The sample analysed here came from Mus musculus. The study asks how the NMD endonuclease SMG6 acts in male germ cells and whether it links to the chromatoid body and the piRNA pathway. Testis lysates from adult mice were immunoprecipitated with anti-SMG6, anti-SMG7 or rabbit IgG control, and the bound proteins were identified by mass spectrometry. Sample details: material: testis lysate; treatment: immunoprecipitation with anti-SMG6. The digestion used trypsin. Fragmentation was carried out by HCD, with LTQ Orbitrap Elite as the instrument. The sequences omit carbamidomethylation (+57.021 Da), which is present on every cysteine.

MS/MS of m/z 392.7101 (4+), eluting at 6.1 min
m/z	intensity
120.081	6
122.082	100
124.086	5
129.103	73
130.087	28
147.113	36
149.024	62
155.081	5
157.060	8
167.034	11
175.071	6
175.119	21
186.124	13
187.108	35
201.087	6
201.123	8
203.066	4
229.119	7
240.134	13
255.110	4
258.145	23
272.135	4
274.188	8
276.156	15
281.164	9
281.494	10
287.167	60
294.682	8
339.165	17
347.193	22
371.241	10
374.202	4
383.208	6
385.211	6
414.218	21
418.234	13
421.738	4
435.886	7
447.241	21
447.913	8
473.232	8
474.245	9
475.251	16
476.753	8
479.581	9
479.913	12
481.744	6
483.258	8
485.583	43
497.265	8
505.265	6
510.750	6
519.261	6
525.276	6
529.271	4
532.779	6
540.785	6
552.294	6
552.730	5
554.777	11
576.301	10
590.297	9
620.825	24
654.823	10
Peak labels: 147.113 = y1 +K, 276.156 = y2 +E, 347.193 = y3 +A, 418.234 = y4 +A, 475.251 = y5 +G, 576.301 = y6 +T, 474.245 = y9 2+ +KEN, 552.294 = y10 2+ +R, 620.825 = y11 2+ +H, 414.218 = y11 3+, 447.241 = y12 3+ +V, 485.583 = y13 3+ +D, 229.119 = b2 +ID, 129.103 = y1-H2O, 130.087 = y1-NH3, 258.145 = y2-H2O, 201.123 = a2, 473.232 = int. KENT
Peptide candidates:
  IDVHRKENTGAAEK: very strong, 99%
Modifications: none
Precursor mass error: -0.1 ppm
Share of listed intensity explained: 40%
Measured neutral mass: 1566.811 Da